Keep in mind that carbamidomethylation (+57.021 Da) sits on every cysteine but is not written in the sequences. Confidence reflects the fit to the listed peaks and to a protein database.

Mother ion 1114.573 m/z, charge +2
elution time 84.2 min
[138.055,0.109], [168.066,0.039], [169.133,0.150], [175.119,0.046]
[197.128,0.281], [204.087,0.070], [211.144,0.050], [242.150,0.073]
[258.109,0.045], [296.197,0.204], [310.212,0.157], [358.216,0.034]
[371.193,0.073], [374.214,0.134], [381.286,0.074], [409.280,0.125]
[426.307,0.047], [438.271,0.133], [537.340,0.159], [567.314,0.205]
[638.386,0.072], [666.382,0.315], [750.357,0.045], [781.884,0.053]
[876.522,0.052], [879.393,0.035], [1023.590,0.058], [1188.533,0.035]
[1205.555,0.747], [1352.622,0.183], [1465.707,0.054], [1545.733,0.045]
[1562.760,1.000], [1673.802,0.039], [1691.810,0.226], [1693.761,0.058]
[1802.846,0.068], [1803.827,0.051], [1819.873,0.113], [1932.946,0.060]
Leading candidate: VPVLQEPLFPTQENFDQAR [near certain, 99%]
Theoretical neutral mass: 2227.1273 Da
Share of listed intensity explained: 93%
Bonds covered: 12 of 18
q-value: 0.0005
From protein: Protein AMBP (LOC127370529, A0A8P4GKL5)
Protein's organism: Dicentrarchus labrax
Observed mass: 2227.131 Da
Order taken from the database: V1-P2, P10-Q12, N14-D16, Q17-A18
Matched peaks:
[138.055,0.109] = unassigned, [168.066,0.039] = unassigned, [169.133,0.150] = a(2), [175.119,0.046] = y(1)
[197.128,0.281] = b(2), [204.087,0.070] = unassigned, [211.144,0.050] = PL internal, [242.150,0.073] = LQ internal
[258.109,0.045] = QE internal, [296.197,0.204] = b(3), [310.212,0.157] = PVL internal, [358.216,0.034] = unassigned
[371.193,0.073] = LQE internal, [374.214,0.134] = y(3), [381.286,0.074] = a(4), [409.280,0.125] = b(4)
[426.307,0.047] = unassigned, [438.271,0.133] = PVLQ internal, [537.340,0.159] = b(5), [567.314,0.205] = PVLQE internal
[638.386,0.072] = a(6), [666.382,0.315] = b(6), [750.357,0.045] = y(6), [781.884,0.053] = y(13)^2
[876.522,0.052] = b(8), [879.393,0.035] = y(7), [1023.590,0.058] = b(9), [1188.533,0.035] = y(10)-NH3
[1205.555,0.747] = y(10), [1352.622,0.183] = y(11), [1465.707,0.054] = y(12), [1545.733,0.045] = y(13)-NH3
[1562.760,1.000] = y(13), [1673.802,0.039] = y(14)-H2O, [1691.810,0.226] = y(14), [1693.761,0.058] = unassigned
[1802.846,0.068] = y(15)-NH3, [1803.827,0.051] = unassigned, [1819.873,0.113] = y(15), [1932.946,0.060] = y(16)

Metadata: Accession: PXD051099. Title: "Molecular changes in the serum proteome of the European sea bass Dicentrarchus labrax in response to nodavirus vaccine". Source organism: Dicentrarchus labrax. Recorded for this sample: material: blood serum. Protein cleavage by trypsin. Acquired on Orbitrap Exploris 480.